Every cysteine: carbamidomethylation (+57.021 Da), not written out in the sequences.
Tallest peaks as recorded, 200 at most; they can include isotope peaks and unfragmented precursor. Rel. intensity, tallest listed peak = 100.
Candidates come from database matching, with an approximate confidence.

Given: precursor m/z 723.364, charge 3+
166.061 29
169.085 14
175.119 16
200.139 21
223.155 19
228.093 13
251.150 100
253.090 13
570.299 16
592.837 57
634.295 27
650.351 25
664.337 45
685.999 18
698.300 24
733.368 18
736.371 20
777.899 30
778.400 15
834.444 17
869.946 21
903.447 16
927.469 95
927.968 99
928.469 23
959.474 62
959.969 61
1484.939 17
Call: IHDAIM(ox)GDDIAGLQEELRR (0.90)
Modified residues: oxidation on M6
Chemical formula: C90H150N28O32S
Monoisotopic mass: 2167.0692 Da
Source protein: Uncharacterized protein (CHLRE_10g447300v5, A8HZC5)
Protein positions: 140-158
Protein's organism: Chlamydomonas reinhardtii
Peaks accounted for:
175.119 → y1+
223.155 → a2+
251.150 → b2+
253.090 → internal HD
592.837 → y10++
650.351 → y11++
736.371 → y13++
927.469 → y17-CH4SO++
927.968 → y17-CH4SO++ isotope
928.469 → y17-CH4SO++ 2nd isotope
959.474 → y17++
959.969 → y17++ isotope

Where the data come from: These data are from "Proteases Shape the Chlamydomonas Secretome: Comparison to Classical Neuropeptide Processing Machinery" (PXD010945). Sample source (organism): Chlamydomonas reinhardtii. Proteolysis was carried out with trypsin. Analysis was carried out on Orbitrap Fusion.